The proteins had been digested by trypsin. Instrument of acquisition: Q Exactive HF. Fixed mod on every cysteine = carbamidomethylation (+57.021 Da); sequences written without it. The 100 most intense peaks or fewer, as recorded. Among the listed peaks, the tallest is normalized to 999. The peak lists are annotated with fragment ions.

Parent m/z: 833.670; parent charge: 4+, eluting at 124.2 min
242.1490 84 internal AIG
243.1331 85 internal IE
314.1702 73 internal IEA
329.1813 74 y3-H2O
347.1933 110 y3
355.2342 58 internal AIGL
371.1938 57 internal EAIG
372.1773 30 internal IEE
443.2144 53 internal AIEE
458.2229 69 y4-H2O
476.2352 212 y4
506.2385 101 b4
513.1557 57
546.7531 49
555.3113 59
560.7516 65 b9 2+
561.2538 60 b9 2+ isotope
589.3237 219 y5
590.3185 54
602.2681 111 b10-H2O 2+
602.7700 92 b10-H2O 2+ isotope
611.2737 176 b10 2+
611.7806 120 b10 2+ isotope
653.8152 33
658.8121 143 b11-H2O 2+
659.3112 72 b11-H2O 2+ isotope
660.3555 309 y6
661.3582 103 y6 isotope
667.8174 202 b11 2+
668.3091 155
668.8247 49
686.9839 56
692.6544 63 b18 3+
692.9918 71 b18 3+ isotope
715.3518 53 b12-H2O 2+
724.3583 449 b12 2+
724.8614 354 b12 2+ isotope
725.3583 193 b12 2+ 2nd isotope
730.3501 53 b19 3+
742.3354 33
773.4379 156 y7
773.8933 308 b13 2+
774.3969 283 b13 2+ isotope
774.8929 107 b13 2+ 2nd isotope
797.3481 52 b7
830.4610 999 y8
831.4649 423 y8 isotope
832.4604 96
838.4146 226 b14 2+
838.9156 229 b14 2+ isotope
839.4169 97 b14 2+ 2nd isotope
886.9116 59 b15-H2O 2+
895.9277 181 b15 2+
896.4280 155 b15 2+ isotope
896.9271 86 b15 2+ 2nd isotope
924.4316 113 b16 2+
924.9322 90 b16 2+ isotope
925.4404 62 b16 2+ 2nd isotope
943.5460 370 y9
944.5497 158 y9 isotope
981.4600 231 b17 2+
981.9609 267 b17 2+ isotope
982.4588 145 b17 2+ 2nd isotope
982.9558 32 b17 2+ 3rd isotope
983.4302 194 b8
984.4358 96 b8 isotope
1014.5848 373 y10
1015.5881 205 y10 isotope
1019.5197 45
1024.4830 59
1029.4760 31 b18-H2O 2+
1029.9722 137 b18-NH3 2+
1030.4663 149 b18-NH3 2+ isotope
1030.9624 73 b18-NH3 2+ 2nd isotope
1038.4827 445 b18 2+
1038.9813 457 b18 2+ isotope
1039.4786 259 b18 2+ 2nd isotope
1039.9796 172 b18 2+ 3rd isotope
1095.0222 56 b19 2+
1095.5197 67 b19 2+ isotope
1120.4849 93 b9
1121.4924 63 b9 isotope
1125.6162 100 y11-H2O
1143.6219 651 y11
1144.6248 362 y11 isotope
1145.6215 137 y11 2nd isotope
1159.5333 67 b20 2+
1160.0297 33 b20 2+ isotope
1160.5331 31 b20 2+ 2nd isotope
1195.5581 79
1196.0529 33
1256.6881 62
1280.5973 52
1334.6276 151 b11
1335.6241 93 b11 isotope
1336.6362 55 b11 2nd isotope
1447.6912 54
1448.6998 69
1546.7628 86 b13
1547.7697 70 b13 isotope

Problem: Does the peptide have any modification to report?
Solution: No, nothing to report.

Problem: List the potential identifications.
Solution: ARYDAYGWHTILVEDGNNIEAIGLAIEEAK
Confidence: 99%

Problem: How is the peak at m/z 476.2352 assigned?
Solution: For m/z 476.2352, the assignment is y4: the last 4 residues (EEAK), charge 1+.

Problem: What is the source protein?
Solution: Transketolase (tkt, A0AAX1K0X2), residues 202 to 231; the same sequence is also encoded elsewhere (other genes: 1).

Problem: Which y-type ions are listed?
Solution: y3, y4, y5, y6, y7, y8, y9, y10 and y11.